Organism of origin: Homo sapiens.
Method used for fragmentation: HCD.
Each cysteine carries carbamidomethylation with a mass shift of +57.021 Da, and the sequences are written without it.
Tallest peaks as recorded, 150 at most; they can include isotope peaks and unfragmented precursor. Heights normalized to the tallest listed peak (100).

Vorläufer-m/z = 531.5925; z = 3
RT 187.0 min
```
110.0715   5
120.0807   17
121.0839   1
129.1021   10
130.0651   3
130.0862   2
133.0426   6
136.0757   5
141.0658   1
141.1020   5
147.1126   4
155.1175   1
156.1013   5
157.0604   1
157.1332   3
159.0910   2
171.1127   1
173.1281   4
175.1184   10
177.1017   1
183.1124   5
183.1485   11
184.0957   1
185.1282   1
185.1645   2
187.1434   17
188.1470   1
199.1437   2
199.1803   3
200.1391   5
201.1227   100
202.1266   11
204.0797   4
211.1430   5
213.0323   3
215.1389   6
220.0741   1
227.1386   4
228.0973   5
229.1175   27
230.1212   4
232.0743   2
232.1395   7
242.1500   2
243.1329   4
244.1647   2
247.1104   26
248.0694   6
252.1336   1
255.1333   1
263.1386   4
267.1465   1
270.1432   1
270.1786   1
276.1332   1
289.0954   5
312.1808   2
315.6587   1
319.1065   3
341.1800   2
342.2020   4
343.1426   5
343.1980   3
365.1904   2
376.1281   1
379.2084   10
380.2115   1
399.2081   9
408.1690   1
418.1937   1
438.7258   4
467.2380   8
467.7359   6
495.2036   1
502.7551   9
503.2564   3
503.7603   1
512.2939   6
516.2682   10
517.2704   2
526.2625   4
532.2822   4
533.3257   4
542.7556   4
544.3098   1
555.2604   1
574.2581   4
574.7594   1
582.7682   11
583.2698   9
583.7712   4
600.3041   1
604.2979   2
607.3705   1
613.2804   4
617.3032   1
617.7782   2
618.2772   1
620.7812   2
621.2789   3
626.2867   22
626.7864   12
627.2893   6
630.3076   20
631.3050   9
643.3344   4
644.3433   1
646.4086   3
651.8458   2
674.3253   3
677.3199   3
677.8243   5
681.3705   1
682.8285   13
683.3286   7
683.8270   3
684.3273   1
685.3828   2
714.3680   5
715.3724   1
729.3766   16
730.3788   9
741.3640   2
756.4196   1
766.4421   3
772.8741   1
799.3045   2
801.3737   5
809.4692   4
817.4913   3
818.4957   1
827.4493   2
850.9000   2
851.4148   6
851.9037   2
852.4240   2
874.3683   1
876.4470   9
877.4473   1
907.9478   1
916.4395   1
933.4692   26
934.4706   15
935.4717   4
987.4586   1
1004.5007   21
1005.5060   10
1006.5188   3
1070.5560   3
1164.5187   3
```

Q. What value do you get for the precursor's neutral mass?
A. The neutral mass is 1591.756 Da, from (m/z − 1.00728) × 3.

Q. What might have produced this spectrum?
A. DILSCAGFVNHFGR, probability 0.99

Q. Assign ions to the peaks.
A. {"110.07": "immonium H", "120.08": "immonium F", "121.08": "immonium F iso1", "133.04": "immonium C(cam)", "175.12": "y1", "201.12": "a2", "202.13": "a2 iso1", "204.08": "int CA-CO", "220.07": "int SC-CO", "229.12": "b2", "230.12": "b2 iso1", "232.07": "int CA", "232.14": "y2", "248.07": "int SC", "276.13": "int AGF", "289.10": "int CAG", "315.66": "y5^2", "319.11": "int SCA", "342.20": "b3", "365.19": "y6^2", "376.13": "int SCAG", "379.21": "y3", "380.21": "y3 iso1", "438.73": "y7^2", "467.24": "y8^2", "467.74": "y8^2 iso1", "502.76": "y9^2", "503.26": "y9^2 iso1", "503.76": "y9^2 iso2", "516.27": "y4", "517.27": "y4 iso1", "574.26": "y10-NH3^2", "574.76": "y10-NH3^2 iso1", "582.77": "y10^2", "583.27": "y10^2 iso1", "583.77": "y10^2 iso2", "613.28": "y5-NH3", "617.78": "y11-NH3^2", "618.28": "y11-NH3^2 iso1", "626.29": "y11^2", "626.79": "y11^2 iso1", "627.29": "y11^2 iso2", "630.31": "y5", "631.31": "y5 iso1", "682.83": "y12^2", "683.33": "y12^2 iso1", "683.83": "y12^2 iso2", "684.33": "y12^2 iso3", "729.38": "y6", "730.38": "y6 iso1", "876.45": "y7", "877.45": "y7 iso1", "916.44": "y8-NH3", "933.47": "y8", "934.47": "y8 iso1", "935.47": "y8 iso2", "1004.50": "y9", "1005.51": "y9 iso1", "1164.52": "y10"}
Another precursor seems to contribute: TLPLTGSTFHDQIAMLSHR, 4+, precursor 532.03. Ions: b2 215.14, y3 399.21, y4 512.29, y5 643.33, y6 714.37, y7 827.45